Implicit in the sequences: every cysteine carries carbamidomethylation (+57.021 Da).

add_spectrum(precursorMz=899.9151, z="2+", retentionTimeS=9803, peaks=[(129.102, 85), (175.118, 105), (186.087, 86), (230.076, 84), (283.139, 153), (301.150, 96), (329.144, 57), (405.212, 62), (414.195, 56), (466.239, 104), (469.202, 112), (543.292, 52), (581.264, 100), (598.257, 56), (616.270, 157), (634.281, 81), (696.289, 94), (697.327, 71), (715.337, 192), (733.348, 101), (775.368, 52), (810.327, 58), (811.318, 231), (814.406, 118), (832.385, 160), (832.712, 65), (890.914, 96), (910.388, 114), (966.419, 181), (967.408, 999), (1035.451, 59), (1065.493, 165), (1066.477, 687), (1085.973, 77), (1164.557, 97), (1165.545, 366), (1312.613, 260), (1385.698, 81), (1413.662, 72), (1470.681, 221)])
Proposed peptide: GDGVGTFVVGVN[Deamidated]DDQYR 99%
Mods: deamidation on N12 | Theoretical neutral mass: 1797.8170 Da | Error: -0.7 ppm | Bond coverage: 13 of 16 | Observed mass: 1797.816 Da | Order taken from the database: G1-G3, Q15-Y16
Peak labels: y1 +R (175.118); y3 +QY (466.239); y4 +D (581.264); y5 +D (696.289); y6 +N[Deamidated] (811.318); y7 +V (910.388); y8 +G (967.408); y9 +V (1066.477); y10 +V (1165.545); y11 +F (1312.613); y12 +T (1413.662); y13 +G (1470.681); b3 +GDG (230.076); b4 +V (329.144); b7 +GTF (634.281); b8 +V (733.348); b6-18 (469.202); b7-18 (616.270); b8-18 (715.337); b9-18 (814.406); a4 (301.150); parent-18^2+ (890.914); int VGTF (405.212)

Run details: Sample details: organism: Synechococcus; treatment: cyanophage infection. Digestion enzyme: trypsin. Instrument and fragmentation method: Q Exactive, HCD.